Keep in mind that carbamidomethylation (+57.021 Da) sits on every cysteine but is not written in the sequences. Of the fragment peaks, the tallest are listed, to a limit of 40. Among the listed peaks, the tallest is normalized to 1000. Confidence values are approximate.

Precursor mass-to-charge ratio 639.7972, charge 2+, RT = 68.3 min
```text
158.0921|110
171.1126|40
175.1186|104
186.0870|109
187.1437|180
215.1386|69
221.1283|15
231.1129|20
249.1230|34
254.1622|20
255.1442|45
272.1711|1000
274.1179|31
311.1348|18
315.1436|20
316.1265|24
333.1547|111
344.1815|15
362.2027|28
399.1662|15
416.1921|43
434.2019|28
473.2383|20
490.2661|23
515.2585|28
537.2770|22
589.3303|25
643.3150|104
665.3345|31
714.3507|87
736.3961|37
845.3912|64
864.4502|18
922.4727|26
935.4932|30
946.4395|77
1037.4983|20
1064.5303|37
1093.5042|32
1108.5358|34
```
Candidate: NAFTMAGAAGDPR [secure, 99%]
Theoretical neutral mass: 1277.5823 Da
Matched intensity: 74%
Cleavages seen: 8 of 12
Observed mass: 1277.580 Da
Residues whose order the peaks leave open: N1-A2, G7-A8, A9-D11
Fragment matches: a2 = 158.0921, y1 = 175.1186, b2 = 186.0870, internal FT-CO = 221.1283, internal FT-H2O = 231.1129, internal FT = 249.1230, y2-H2O = 254.1622, y2-NH3 = 255.1442, y2 = 272.1711, b3-H2O = 315.1436, b3-NH3 = 316.1265, b3 = 333.1547, b4-H2O = 416.1921, b4 = 434.2019, y5 = 515.2585, y7 = 643.3150, y8 = 714.3507, y9 = 845.3912, y10 = 946.4395, y11 = 1093.5042
Likely interfering peptide: TLEAQFVQSQK, charge 2, m/z 639.84; its peaks: b2 = 215.1386, b3 = 344.1815, y3 = 362.2027, y5 = 589.3303, y6 = 736.3961, y7 = 864.4502, y8 = 935.4932, y9 = 1064.5303

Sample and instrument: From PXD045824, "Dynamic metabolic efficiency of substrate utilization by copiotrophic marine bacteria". The study's record names Alteromonas macleodii and Ruegeria pomeroyi DSS-3. Sample details: strain: DSS-3; material: cells; medium: acetate. The protein sample was treated with trypsin for digestion. Tandem mass spectra were obtained on Orbitrap Fusion.